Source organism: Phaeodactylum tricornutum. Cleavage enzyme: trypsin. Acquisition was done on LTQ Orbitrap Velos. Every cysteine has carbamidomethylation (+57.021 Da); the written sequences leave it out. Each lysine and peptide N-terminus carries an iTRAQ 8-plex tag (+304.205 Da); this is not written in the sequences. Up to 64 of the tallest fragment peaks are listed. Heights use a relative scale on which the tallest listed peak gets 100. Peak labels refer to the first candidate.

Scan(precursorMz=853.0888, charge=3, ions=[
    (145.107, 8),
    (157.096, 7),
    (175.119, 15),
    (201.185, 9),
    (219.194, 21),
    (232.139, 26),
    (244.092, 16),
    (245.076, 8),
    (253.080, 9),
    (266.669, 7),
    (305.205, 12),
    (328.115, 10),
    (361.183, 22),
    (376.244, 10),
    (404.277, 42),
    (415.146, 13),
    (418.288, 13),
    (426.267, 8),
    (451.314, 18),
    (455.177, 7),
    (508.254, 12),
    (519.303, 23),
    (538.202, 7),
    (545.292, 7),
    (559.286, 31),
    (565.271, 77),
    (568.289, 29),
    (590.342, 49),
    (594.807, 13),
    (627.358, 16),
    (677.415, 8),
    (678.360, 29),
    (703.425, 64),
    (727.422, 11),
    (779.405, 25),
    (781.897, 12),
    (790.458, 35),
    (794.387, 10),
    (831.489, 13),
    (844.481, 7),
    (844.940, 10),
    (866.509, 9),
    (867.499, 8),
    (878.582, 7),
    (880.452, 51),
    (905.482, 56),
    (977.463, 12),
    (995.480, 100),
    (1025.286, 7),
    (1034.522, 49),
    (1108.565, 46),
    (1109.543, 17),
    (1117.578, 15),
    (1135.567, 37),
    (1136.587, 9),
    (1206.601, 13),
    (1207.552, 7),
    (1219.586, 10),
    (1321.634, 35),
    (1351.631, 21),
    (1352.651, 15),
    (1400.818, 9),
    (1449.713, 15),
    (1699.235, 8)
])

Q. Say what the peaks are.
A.
y1 +R	175.119
y2 +G	232.139
y3 +E	361.183
y4 +F	508.254
y5 +G	565.271
y6 +I	678.360
y7 +T	779.405
y8 +T	880.452
y9 +D	995.480
y10 +L	1108.565
y12 +DQ	1351.631
b1 +V	404.277
b2 +D	519.303
b3 +A	590.342
b4 +L	703.425
b5 +S	790.458
b6 +D	905.482
b7 +E	1034.522
b8 +T	1135.567
b9 +A	1206.601
b10 +D	1321.634
b11 +Q	1449.713
y9-H2O	977.463
y11-NH3	1219.586
b8-H2O	1117.578
internal-DQ	244.092
internal-DE	245.076

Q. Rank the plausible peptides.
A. VDALSDETADQLDTTIGFEGR, probability 99%